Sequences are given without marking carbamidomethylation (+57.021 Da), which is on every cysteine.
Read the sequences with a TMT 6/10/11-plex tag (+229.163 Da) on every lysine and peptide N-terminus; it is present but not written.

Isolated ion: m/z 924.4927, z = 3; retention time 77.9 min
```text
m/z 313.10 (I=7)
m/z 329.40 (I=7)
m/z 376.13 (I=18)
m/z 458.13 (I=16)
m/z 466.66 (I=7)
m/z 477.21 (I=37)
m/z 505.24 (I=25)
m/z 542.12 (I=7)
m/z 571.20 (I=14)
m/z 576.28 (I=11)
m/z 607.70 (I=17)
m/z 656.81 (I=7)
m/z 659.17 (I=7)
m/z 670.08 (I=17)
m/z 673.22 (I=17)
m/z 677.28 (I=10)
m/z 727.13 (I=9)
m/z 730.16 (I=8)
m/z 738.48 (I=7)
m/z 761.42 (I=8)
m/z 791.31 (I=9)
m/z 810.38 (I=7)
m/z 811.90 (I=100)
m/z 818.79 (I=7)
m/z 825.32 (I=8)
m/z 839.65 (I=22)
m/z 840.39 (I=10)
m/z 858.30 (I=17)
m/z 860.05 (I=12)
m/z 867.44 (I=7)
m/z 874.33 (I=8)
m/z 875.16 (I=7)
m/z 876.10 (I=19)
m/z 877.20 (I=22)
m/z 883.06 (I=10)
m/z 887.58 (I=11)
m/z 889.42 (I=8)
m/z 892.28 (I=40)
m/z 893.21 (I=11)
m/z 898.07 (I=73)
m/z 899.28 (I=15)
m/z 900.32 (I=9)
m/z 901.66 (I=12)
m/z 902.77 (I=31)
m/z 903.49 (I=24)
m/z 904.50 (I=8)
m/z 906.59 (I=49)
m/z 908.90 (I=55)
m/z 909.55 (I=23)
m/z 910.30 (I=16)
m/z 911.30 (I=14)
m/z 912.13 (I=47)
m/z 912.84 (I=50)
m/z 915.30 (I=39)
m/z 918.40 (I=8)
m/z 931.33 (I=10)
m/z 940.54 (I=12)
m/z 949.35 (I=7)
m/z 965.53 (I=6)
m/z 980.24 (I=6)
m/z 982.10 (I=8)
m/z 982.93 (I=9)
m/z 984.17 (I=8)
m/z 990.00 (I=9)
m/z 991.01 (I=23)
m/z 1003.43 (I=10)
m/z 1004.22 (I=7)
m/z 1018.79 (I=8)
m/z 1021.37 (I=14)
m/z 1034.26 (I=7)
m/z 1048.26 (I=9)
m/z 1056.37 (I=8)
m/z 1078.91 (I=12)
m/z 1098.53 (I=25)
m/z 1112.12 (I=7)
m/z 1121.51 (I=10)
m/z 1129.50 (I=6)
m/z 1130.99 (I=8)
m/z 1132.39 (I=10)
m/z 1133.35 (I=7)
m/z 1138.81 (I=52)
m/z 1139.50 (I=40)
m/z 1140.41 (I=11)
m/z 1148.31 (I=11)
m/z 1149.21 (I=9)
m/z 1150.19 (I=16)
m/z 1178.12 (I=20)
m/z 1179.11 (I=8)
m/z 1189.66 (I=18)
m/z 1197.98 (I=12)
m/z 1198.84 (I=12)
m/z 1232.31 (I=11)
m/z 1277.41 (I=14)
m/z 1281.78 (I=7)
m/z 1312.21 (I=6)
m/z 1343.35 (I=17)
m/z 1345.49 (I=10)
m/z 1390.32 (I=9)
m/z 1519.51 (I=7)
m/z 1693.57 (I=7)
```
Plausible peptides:
#1 NQM(ox)QIASTLLNYGAETNTVTK | almost certain
Elemental formula: C113[13C]8H201N29[15N]2O40S
Backbone bonds with an ion: 13 of 20
Species: Mus musculus
Residues the ladder does not order: N1-A6, T8-L10
Marked peaks: {"376.13": "y1", "477.21": "y2", "576.28": "y3", "656.81": "y10^2", "673.22": "b10^2", "677.28": "y4", "730.16": "b4-17 or b11^2", "761.42": "y12-18^2", "791.31": "y5", "811.90": "b12^2", "840.39": "b13^2", "874.33": "y6-18", "876.10": "b14^2", "877.20": "y14^2", "892.28": "y6", "893.21": "y6 M+1", "918.40": "precursor-18^3", "931.33": "b6", "940.54": "b15^2", "982.10": "b16-18^2", "991.01": "b16^2", "1003.43": "y7-18", "1021.37": "y7", "1048.26": "b17^2", "1098.53": "b18^2", "1138.81": "b19-18^2", "1148.31": "b19^2", "1189.66": "b20-18^2", "1345.49": "b10"}

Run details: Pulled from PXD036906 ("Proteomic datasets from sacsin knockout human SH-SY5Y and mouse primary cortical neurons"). Biological source: Mus musculus. For digestion, trypsin was used. Fragmented by CID. MS2 resolution: low (0.5 m/z tolerance).